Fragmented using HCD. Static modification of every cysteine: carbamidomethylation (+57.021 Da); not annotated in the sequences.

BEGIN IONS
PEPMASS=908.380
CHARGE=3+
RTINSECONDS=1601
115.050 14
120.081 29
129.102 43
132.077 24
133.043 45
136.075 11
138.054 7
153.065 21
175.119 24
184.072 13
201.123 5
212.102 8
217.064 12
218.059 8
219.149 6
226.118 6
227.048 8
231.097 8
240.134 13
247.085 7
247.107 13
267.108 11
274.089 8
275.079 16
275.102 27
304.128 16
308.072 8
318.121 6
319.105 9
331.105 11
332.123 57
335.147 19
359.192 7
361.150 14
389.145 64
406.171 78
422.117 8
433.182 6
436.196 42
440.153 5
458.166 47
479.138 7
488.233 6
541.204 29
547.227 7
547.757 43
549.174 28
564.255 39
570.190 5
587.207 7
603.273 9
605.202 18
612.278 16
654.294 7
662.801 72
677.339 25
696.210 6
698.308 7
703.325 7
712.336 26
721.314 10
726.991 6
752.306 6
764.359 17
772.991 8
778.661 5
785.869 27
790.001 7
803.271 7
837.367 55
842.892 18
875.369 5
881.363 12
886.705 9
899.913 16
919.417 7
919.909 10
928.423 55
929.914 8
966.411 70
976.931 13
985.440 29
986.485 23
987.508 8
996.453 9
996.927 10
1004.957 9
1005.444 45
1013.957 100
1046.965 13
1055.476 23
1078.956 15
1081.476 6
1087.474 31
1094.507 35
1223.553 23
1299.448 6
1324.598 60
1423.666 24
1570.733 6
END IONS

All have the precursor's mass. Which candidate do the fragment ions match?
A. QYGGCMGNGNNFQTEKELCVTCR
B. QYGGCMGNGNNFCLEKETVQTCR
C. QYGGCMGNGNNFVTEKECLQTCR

The answer is C. Series b and y, matched ions: 13 for A, 15 for B and 23 for C.

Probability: 0.90
Peak assignments:
1013.957 y17^2+
406.171 b4
662.801 y10^2+
966.411 y7
389.145 b4-NH3
1324.598 y10
332.123 b3-NH3
837.367 y6
928.423 y15^2+
133.043 imm C(cam)
1005.444 y17-NH3^2+
547.757 y8^2+
436.196 y3
564.255 y4
1094.507 y8
120.081 imm F
985.440 y16^2+
549.174 b5-NH3
275.102 b2-NH3
785.869 y12^2+
712.336 y11^2+
677.339 y5
175.119 y1
1423.666 y11
1223.553 y9
335.147 y2
842.892 y13^2+
612.278 y9^2+
899.913 y14^2+
275.079 int. GGC
115.050 int. GG
976.931 y16-NH3^2+
136.075 imm Y
919.909 y15-NH3^2+
1004.957 y17-H2O^2+
603.273 y9-H2O^2+
231.097 int. TE
218.059 int. GC
654.294 y10-NH3^2+
919.417 y15-H2O^2+
703.325 y11-H2O^2+
359.192 int. TEK
547.227 y4-NH3
1570.733 y12
488.233 int. TEKE
433.182 int. GNNF
318.121 y2-NH3
201.123 int. VT